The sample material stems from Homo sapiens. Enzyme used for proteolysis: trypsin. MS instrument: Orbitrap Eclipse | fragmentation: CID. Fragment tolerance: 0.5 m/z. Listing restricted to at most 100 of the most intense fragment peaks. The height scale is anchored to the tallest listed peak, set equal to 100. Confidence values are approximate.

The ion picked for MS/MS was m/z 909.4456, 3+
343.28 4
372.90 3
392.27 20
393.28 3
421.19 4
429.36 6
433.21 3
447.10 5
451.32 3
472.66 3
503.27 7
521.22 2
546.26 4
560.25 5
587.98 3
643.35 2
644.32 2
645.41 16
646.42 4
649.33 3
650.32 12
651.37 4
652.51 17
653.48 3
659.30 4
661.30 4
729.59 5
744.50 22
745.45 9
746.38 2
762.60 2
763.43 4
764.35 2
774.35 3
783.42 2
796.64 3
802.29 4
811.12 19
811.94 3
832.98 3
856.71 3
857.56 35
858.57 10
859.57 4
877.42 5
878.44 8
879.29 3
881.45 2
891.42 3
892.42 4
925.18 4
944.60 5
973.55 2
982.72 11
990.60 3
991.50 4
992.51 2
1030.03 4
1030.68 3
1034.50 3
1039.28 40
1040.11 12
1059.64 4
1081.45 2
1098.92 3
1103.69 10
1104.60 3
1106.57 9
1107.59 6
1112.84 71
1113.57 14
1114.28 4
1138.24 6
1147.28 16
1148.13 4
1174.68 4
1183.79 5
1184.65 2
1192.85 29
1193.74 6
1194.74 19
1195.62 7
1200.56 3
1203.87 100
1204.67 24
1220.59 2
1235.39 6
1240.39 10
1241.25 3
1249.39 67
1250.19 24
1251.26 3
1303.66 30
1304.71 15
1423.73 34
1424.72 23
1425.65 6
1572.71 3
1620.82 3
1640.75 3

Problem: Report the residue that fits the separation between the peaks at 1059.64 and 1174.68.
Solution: The gap equals 115.04 and corresponds to aspartate (D), which has a residue mass of 115.03.

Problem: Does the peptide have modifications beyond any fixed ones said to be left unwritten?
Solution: Yes, report a TMTpro tag on the N-terminus and carbamidomethylation on C19.

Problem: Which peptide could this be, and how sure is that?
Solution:
#1 [TMTpro]-SPGVVISDDEPGYDLDLFC[Carbamidomethyl]IPN [very strong]

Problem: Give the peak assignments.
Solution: y3 = 343.28; b1 = 392.27; b1 13C = 393.28; y4 = 503.27; b3 = 546.26; b4 = 645.41; b4 13C = 646.42; y5 = 650.32; y5 13C = 651.37; b10(2+) = 652.51; b5 = 744.50; b5 13C = 745.45; y6 = 763.43; y6 13C = 764.35; b13(2+) = 811.12; b6 = 857.56; b6 13C = 858.57; y7 = 878.44; y7 13C = 879.29; b7 = 944.60; b16(2+) = 982.72; y8 = 991.50; y8 13C = 992.51; b17(2+) = 1039.28; b8 = 1059.64; b18-H2O(2+) = 1103.69; y9 = 1106.57; y9 13C = 1107.59; b18(2+) = 1112.84; b9 = 1174.68; b19(2+) = 1192.85; b20-H2O(2+) = 1240.39; b20(2+) = 1249.39; b10 = 1303.66; b10 13C = 1304.71; y12 = 1423.73; y12 13C = 1424.72; b13 = 1620.82

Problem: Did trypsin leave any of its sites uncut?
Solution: No missed cleavages.

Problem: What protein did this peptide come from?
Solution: Hypoxanthine-guanine phosphoribosyltransferase (HPRT1, P00492), residues 5 to 26.

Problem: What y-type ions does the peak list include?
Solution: y3, y4, y5, y6, y7, y8, y9 and y12.